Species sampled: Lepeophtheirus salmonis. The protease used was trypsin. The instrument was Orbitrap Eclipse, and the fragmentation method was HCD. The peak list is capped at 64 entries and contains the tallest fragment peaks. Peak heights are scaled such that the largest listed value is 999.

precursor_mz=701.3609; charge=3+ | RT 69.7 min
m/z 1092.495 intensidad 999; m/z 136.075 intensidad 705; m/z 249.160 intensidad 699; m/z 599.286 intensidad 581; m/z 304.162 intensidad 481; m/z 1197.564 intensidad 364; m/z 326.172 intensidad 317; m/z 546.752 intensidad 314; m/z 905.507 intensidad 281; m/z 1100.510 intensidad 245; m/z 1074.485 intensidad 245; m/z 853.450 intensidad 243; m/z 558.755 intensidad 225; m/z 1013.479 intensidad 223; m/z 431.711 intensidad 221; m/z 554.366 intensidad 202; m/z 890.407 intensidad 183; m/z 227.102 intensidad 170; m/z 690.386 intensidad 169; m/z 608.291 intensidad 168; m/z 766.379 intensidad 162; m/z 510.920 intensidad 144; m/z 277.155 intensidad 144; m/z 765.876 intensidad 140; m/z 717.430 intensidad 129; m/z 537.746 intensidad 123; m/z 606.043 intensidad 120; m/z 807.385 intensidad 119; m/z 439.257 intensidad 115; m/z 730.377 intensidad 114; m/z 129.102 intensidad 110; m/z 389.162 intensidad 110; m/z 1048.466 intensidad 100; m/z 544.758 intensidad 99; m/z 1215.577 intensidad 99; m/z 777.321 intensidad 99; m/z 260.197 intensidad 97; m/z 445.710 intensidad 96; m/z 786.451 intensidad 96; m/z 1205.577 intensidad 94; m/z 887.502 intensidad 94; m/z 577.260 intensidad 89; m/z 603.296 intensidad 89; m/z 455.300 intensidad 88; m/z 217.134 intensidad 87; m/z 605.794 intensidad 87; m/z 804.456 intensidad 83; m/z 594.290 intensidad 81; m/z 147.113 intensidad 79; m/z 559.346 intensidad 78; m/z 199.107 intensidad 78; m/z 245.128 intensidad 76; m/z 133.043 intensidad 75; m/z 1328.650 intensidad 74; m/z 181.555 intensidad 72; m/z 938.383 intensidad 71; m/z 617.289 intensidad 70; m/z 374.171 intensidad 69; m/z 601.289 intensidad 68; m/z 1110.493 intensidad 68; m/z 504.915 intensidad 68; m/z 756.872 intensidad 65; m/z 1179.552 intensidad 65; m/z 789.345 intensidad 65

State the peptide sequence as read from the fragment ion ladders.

Converting the precursor at m/z 701.3609 (3+) to neutral mass gives 2101.061 Da.

y ladder from the C-terminus, baseline water + proton = 19.018:
y1 147.113: +128.095 = K
y2 260.197: +113.084 = L/I
y? 559.346: +299.149 = a gap that may be L/I + W (this step gives no order)
y? 690.386: +131.040 = M
y? 853.450: +163.064 = Y
y? 1013.479: +160.029 = C(+57.02)
y? 1100.510: +87.031 = S
y? 1197.564: +97.054 = P
Beyond the last y ion, up to the whole peptide (MH+): 904.50 = an open gap

Take a proton (1.007) as the start and read the b series from the N-terminus:
b? 455.300: +454.293 = an open gap
b? 554.366: +99.066 = V
b? 717.430: +163.064 = Y
b? 804.456: +87.026 = S
b? 905.507: +101.051 = T

Partial sequence: [gap 454.293]VYSTPSC[Carbamidomethyl]YM[gap 299.149]LK. L = Leu or Ile.

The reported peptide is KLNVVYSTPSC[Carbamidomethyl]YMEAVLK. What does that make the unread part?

KLNV weighs 454.290, for the gap of 454.293.
EAV weighs 299.148, for the gap of 299.149.
Peptide mass: 2101.059 Da (calculated).

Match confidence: 99%
Marked peaks: 136.075 (Y immonium) | 599.286 (y10++) | 1197.564 (y10) | 905.507 (b8) | 1100.510 (y9) | 853.450 (y7) | 1013.479 (y8) | 554.366 (b5) | 690.386 (y6) | 717.430 (b6) | 129.102 (y1-H2O) | 260.197 (y2) | 786.451 (b7-H2O) | 887.502 (b8-H2O) | 455.300 (b4) | 804.456 (b7) | 147.113 (y1) | 559.346 (y5) | 133.043 (C(cam) immonium) | 1179.552 (y10-H2O)